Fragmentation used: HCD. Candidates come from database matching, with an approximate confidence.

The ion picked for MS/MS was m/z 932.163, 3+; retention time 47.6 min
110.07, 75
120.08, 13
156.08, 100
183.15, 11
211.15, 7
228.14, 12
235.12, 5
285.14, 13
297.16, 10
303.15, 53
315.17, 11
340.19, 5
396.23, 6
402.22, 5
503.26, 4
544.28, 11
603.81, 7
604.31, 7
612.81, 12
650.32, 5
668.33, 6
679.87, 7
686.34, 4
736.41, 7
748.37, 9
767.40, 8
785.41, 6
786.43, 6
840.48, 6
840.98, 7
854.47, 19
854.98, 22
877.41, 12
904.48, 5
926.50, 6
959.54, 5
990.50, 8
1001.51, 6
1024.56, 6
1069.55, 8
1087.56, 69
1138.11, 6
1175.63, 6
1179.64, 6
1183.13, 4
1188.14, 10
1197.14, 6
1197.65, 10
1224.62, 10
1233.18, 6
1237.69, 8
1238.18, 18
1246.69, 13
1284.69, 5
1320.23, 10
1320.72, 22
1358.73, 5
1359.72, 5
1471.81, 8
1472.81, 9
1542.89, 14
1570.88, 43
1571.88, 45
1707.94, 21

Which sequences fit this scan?
LNSVQSSERPLFLVHPIEGSTTVFH
Reliability: very high

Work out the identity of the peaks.
  156.08 y1
  303.15 y2
  402.22 y3
  503.26 y4
  604.31 y5
  748.37 y7
  877.41 y8
  990.50 y9
  1087.56 y10
  544.28 y10++
  1224.62 y11
  612.81 y11++
  228.14 b2
  315.17 b3
  1001.51 b9
  1358.73 b12
  679.87 b12++
  1471.81 b13
  736.41 b13++
  1570.88 b14
  1707.94 b15
  854.47 b15++
  959.54 b17++
  1197.14 b22++
  1246.69 b23++
  285.14 y2-H2O
  1069.55 y10-H2O
  603.81 y11-H2O++
  297.16 b3-H2O
  396.23 b4-H2O
  1138.11 b21-NH3++
  1188.14 b22-H2O++
  1238.18 b23-NH3++
  1542.89 a14
  926.50 parent-NH3+++
  183.15 int PL-CO
  211.15 int PL
  235.12 int HP
  340.19 int PIE
  110.07 H immonium
  120.08 F immonium
  854.98 b15++ isotope
  1197.65 b22++ isotope
  1472.81 b13 isotope
  1571.88 b14 isotope

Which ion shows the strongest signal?
m/z 156.08 is y1: the last residue (H), charge 1+.

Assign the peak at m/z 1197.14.
It is b22++ at m/z 1197.14: the first 22 residues (LNSVQSSERPLFLVHPIEGSTT), charge 2+.

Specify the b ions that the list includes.
b2, b3, b9, b12, b13, b14, b15, b17, b22 and b23.